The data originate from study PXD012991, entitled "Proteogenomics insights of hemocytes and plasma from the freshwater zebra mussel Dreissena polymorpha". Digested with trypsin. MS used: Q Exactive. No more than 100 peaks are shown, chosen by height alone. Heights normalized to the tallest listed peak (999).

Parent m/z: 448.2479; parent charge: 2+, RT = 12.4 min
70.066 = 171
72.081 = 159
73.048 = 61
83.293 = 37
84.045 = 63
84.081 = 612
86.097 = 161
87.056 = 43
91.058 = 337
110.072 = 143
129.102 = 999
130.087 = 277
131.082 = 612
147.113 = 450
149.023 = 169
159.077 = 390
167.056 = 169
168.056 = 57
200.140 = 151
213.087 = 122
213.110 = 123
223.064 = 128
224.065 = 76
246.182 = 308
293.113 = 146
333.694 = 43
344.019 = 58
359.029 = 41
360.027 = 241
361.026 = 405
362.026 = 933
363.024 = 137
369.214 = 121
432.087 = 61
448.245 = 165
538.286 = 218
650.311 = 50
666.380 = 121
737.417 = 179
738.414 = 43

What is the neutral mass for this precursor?
The expression (m/z − 1.00728) × 2 evaluates to 894.481 Da.

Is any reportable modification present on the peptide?
No modifications to list.

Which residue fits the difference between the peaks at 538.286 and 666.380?
A gap of 128.094 fits lysine (K), residue mass 128.095.

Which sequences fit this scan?
SAAKYEVK
Estimated confidence: firm, 99%
Other candidates: none

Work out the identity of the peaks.
y(1) 147.113 | y(2) 246.182 | y(4) 538.286 | y(5) 666.380 | y(5)^2 333.694 | y(6) 737.417 | y(6)^2 369.214 | b(2) 159.077 | b(6) 650.311 | y(1)-H2O 129.102 | y(1)-NH3 130.087 | a(2) 131.082 | precursor^2 448.245 | imm(V) 72.081 | imm(E-H2O) 84.045 | imm(K-NH3) 84.081 | y(6) iso1 738.414

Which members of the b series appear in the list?
b2 and b6.

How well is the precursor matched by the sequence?
With a calculated m/z of 448.2478, the error comes to +0.2 ppm.

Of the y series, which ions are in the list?
y1, y2, y4, y5 and y6.

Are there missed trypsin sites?
1, on the C-terminal side of K4.